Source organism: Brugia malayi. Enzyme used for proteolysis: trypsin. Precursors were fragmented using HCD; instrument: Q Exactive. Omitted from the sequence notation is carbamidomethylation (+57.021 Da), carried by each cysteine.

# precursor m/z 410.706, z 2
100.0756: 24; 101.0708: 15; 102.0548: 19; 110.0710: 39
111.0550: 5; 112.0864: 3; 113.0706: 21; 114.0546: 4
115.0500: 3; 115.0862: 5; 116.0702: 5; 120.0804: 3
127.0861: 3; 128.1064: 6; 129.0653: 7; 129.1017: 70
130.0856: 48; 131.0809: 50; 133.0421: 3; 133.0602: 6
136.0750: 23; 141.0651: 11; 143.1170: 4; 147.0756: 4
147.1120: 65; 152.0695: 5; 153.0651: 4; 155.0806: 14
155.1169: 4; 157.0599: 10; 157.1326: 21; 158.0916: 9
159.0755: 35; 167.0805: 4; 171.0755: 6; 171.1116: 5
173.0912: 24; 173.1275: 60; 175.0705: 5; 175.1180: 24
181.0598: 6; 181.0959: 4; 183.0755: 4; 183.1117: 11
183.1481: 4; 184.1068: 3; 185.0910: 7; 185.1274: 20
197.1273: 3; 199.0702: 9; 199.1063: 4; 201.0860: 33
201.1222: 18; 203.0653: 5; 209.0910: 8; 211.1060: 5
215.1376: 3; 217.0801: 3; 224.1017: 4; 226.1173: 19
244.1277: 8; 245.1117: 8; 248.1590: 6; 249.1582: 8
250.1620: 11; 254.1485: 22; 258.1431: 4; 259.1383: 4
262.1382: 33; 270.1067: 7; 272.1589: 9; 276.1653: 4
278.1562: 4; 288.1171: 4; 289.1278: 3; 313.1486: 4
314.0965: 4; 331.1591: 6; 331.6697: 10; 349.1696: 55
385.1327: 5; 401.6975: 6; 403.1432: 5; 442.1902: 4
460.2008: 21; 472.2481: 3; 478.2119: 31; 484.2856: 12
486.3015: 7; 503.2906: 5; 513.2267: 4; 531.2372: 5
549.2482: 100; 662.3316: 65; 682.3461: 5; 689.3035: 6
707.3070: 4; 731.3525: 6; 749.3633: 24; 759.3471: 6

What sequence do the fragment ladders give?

At charge 2+, a precursor m/z of 410.706 gives a neutral mass of 819.397 Da.

y series | from C-terminus | start H2O + H+ (19.018):
y1 147.1120: +128.0942 = K
y2 262.1382: +115.0262 = D
y3 349.1696: +87.0314 = S
y4 478.2119: +129.0423 = E
y5 549.2482: +71.0363 = A
y6 662.3316: +113.0834 = L/I
y7 749.3633: +87.0317 = S
End of the y ladder to MH+: 71.04 = A

b ladder, starting at 1.007 for a proton, read from the N-terminus:
b2 159.0755: +158.0682 = a gap that fits A + S, or G + T (order open)
b3 272.1589: +113.0834 = L/I

Matched to ASLAESDK, 819.397 Da calc. The mass differences alone cannot distinguish L from I.

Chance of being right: 99%
Annotated peaks:
147.11,y1+
262.14,y2+
349.17,y3+
478.21,y4+
549.25,y5+
662.33,y6+
331.67,y6++
749.36,y7+
159.08,b2+
272.16,b3+
129.10,y1-H2O+
130.09,y1-NH3+
244.13,y2-H2O+
245.11,y2-NH3+
331.16,y3-H2O+
460.20,y4-H2O+
531.24,y5-H2O+
731.35,y7-H2O+
141.07,b2-H2O+
254.15,b3-H2O+
131.08,a2+
401.70,precursor-H2O++
157.13,int LA-CO
173.09,int AE-CO
173.13,int SL-CO
175.07,int SD-CO
183.08,int AE-H2O
183.11,int SL-H2O
185.13,int LA
199.07,int ES-H2O
201.09,int AE
201.12,int SL
203.07,int SD
217.08,int ES
270.11,int AES-H2O
288.12,int AES
403.14,int AESD
102.05,imm(E)